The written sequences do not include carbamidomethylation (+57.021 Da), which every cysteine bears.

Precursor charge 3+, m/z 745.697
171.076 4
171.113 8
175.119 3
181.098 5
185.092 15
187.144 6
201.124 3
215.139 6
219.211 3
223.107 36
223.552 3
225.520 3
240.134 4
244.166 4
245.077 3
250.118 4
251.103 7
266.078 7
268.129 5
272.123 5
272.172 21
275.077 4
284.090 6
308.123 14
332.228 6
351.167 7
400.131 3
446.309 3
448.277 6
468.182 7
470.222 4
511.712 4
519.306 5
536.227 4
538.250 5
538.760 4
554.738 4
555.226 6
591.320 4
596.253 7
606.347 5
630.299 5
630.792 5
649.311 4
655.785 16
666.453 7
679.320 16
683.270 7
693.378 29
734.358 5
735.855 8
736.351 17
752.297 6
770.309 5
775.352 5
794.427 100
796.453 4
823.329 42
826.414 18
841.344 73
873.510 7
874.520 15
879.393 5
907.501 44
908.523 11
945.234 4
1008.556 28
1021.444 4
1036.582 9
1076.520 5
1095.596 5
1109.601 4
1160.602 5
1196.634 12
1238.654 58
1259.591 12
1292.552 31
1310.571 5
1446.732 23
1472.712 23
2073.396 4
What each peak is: 448.277 -> y4; 519.306 -> y5 +A; 606.347 -> y6 +S; 693.378 -> y7 +S; 794.427 -> y8 +T; 907.501 -> y9 +I; 1008.556 -> y10 +T; 1109.601 -> y11 +T; 1196.634 -> y12 +S; 468.182 -> b5; 683.270 -> b7 +SQ; 770.309 -> b8 +S; 841.344 -> b9 +A; 752.297 -> b8-H2O; 823.329 -> b9-H2O; 1021.444 -> b11-H2O; 511.712 -> b11-NH3++; 554.738 -> b12-H2O++; 1310.571 -> b14-H2O; 655.785 -> b14-H2O++; 187.144 -> int TI-CO; 201.124 -> int SI; 215.139 -> int TI
Shortlist: {"TGDGHSQSAPTSTTITSSATSIK": 0.99}
PTMs: none | Chemical formula: C90H151N27O39 | Calculated mass: 2234.0662 Da | Source protein: WDR5-like beta-propeller domain-containing protein (NEMVEDRAFT_v1g237480, A7SSL6) | Location: 29-51 | Protein's organism: Nematostella vectensis | Neutral mass: 2234.069 Da

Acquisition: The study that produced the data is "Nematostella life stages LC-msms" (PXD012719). Organism: Nematostella vectensis. Proteins were proteolysed with trypsin. Mass spectrometer used: Q Exactive. Fragments with a clear isotope pattern were recalculated as singly charged ions.